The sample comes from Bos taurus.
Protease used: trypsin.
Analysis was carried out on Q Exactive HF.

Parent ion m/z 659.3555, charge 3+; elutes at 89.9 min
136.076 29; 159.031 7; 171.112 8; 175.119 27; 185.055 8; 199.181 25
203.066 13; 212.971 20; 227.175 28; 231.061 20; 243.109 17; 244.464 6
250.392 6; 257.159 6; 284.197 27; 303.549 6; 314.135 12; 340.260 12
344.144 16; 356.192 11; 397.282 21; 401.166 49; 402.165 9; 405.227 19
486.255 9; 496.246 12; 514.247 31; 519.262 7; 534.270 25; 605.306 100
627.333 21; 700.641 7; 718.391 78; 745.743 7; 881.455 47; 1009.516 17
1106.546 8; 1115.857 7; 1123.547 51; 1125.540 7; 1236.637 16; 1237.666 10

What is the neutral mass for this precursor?
1975.045 Da, found by subtracting 1.00728 from the m/z and multiplying the difference by 3.

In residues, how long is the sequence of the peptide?
A total of 17 residues.

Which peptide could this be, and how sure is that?
DDIGIILINQYIAEMVR (0.99)

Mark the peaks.
136.076 -> Imm-Y; 171.112 -> int. IG; 175.119 -> y1; 199.181 -> int. II-CO; 203.066 -> a2; 227.175 -> int. II; 231.061 -> b2; 243.109 -> int. NQ; 257.159 -> y2-NH3; 284.197 -> int. IGI; 340.260 -> int. IIL; 344.144 -> b3; 356.192 -> int. INQ; 397.282 -> int. IGII; 401.166 -> b4; 405.227 -> y3; 486.255 -> a5; 514.247 -> b5; 534.270 -> y4; 605.306 -> y5; 627.333 -> b6; 718.391 -> y6; 881.455 -> y7; 1009.516 -> y8; 1123.547 -> y9; 1236.637 -> y10

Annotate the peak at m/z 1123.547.
The m/z 1123.547 peak is y9, meaning the last 9 residues (NQYIAEMVR), charge 1+.

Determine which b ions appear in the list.
b2, b3, b4, b5 and b6.